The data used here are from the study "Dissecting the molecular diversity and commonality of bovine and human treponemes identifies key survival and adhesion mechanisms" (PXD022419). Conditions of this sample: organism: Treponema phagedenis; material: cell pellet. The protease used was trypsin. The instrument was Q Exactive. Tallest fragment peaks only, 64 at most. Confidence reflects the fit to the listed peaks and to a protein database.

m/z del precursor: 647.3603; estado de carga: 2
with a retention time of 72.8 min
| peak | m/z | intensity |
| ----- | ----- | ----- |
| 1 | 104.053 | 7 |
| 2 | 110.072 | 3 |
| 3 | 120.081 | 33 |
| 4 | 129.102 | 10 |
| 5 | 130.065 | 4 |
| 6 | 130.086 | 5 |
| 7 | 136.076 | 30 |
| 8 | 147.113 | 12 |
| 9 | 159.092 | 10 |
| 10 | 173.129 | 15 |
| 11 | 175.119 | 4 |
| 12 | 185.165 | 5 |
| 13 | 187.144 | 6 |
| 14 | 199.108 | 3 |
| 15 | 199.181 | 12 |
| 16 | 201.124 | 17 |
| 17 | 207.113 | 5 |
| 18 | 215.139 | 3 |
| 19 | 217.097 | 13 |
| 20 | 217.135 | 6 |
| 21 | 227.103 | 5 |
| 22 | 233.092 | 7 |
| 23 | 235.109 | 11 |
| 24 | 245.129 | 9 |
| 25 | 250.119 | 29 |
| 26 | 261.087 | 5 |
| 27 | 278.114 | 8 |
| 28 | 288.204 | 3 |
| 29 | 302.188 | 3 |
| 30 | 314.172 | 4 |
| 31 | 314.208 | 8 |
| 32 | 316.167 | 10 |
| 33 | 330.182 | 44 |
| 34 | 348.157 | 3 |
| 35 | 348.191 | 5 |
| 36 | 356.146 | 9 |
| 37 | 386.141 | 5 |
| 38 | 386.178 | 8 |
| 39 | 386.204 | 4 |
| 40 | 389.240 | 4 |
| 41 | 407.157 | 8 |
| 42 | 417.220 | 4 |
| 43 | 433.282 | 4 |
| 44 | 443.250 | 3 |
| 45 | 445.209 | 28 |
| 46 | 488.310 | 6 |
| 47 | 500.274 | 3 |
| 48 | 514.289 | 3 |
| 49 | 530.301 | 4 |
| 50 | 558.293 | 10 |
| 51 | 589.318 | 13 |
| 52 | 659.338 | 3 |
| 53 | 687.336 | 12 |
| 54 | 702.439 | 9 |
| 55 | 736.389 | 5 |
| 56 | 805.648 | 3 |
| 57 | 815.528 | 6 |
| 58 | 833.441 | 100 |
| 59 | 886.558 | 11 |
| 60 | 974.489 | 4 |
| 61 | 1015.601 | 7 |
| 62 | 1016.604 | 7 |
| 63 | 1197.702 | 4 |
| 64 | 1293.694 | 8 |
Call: FSLIPFAELEK (99%)
Modifications: none; Calculated mass: 1292.7016 Da; Explained intensity: 61%; Backbone bonds with an ion: 7 of 10; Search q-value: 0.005; Protein match: DNA 3'-5' helicase (FUT82_10320, A0A0B7GW50); Residues: 30-40; Neutral mass: 1292.706 Da
Assignments: y1 (147.11); y3 (389.24); y5 (589.32); y6 (736.39); y7 (833.44); y7++ (417.22); y9++ (530.30); b2 (235.11); b3 (348.19); y1-H2O (129.10); y1-NH3 (130.09); y4-H2O (500.27); b2-H2O (217.10); b3-H2O (330.18); a2 (207.11); int SL-CO (173.13); int SL (201.12); int PF-CO (217.14); int PF (245.13); int AEL (314.17); int SLI (314.21); int PFA (316.17); int FAE (348.16); int PFAE (445.21); int PFAEL (558.29); int PFAELE (687.34); imm F (120.08)
Likely also present: NYEALLTDILK/2 at m/z 646.86, with b2 (278.11); b3 (407.16); y4 (488.31); y6 (702.44); y7 (815.53); y8 (886.56); y9 (1015.60)